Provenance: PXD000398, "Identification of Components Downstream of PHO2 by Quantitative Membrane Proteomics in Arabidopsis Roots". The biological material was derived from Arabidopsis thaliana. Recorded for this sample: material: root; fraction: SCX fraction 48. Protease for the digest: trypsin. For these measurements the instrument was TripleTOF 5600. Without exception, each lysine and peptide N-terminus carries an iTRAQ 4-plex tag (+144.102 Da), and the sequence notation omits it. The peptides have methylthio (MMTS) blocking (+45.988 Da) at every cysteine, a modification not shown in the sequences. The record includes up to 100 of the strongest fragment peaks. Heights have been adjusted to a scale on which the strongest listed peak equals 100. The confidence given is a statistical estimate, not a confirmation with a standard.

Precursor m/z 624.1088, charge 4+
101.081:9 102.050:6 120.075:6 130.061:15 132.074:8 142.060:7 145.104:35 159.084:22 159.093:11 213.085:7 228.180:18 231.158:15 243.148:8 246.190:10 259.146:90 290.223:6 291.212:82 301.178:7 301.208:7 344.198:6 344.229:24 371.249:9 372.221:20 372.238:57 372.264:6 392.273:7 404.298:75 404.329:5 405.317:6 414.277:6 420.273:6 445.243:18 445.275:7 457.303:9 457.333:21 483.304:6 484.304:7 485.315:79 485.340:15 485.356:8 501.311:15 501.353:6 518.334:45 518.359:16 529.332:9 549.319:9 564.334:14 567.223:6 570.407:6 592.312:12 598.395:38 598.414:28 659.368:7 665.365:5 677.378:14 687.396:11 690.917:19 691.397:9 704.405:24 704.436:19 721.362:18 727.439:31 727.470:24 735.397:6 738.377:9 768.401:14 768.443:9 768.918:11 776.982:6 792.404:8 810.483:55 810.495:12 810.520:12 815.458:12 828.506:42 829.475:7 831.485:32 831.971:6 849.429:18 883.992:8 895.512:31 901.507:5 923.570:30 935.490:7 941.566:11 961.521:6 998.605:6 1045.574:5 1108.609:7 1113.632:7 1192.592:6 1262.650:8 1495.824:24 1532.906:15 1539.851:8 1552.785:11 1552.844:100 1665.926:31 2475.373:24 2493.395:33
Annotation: y1 291.212 | y2 404.298 | y3 518.334 | y4 704.436 | y6 961.521 | y7 1108.609 | y9 1495.824 | y10 1552.844 | y11 1665.926 | y12++ 883.992 | b2 372.238 | b3 485.315 | b4 598.414 | b5 727.439 | b6 828.506 | b7 941.566 | b8 998.605 | b9 1113.632 | b11 1532.906 | b12++ 831.485 | b13++ 895.512 | b15++ 1045.574 | y3-NH3 501.311 | y4-NH3 687.396 | y4-NH3++ 344.198 | y5-NH3 815.458 | y10-NH3++ 768.401 | b6-H2O 810.483 | b7-H2O 923.570 | a1 231.158 | a3 457.333 | int. KF 420.273 | int. KFE 549.319 | int. KFEQ 677.378 | immonium W 159.093
Assignment: NILLETIGDKFEQWNLK (high, 99%)
Modified residues: only the fixed ones | Theoretical neutral mass: 2492.4004 Da | Error: +2.3 ppm | Explained intensity: 53% | Order taken from the database: N1-I2